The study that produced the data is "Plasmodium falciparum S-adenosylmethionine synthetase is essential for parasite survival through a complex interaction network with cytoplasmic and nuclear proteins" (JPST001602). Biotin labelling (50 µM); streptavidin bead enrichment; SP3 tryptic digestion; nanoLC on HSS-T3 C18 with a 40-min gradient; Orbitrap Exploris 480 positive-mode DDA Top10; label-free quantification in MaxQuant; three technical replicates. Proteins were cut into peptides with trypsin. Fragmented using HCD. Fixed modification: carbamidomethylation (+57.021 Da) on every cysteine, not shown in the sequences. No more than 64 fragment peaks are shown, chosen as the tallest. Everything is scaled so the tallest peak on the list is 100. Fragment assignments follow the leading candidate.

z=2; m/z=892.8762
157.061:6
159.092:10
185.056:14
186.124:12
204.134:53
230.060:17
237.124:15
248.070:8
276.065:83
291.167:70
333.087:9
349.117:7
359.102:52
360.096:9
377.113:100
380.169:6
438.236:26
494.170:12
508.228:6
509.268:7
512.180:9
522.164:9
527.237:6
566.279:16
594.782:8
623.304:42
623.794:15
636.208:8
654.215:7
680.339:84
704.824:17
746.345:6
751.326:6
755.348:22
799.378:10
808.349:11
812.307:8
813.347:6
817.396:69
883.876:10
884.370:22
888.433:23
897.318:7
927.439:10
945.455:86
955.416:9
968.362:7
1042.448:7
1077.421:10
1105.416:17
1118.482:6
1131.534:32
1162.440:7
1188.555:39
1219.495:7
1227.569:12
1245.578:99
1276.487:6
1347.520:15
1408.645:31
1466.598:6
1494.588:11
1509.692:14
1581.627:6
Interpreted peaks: immonium W = 159.092 | y2-18 = 186.124 | y2 = 204.134 | a2 = 248.070 | b2 = 276.065 | y3 = 291.167 | a3 = 349.117 | b3-18 = 359.102 | b3 = 377.113 | y4 = 438.236 | y5 = 509.268 | b4-18 = 522.164 | y13^2 = 594.782 | b6-18 = 636.208 | b6 = 654.215 | y8 = 680.339 | y15^2 = 704.824 | y16-18^2 = 746.345 | y16^2 = 755.348 | y9-18 = 799.378 | y9 = 817.396 | precursor-18^2 = 883.876 | precursor-17^2 = 884.370 | y10 = 888.433 | b8 = 897.318 | y11-18 = 927.439 | y11 = 945.455 | b9 = 968.362 | a10 = 1077.421 | b10 = 1105.416 | y12 = 1131.534 | b11 = 1162.440 | y13 = 1188.555 | y14-18 = 1227.569 | y14 = 1245.578 | b13 = 1276.487 | b14 = 1347.520 | y15 = 1408.645 | a15 = 1466.598 | b15 = 1494.588 | y16 = 1509.692 | b16 = 1581.627
Interpretation: CDTYGGWGAHGGGAFSGK
How sure: 99%
Monoisotopic mass: 1783.7373 Da
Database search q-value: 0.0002
Measured neutral mass: 1783.738 Da
Order not shown by the fragments: C1-D2, G17-K18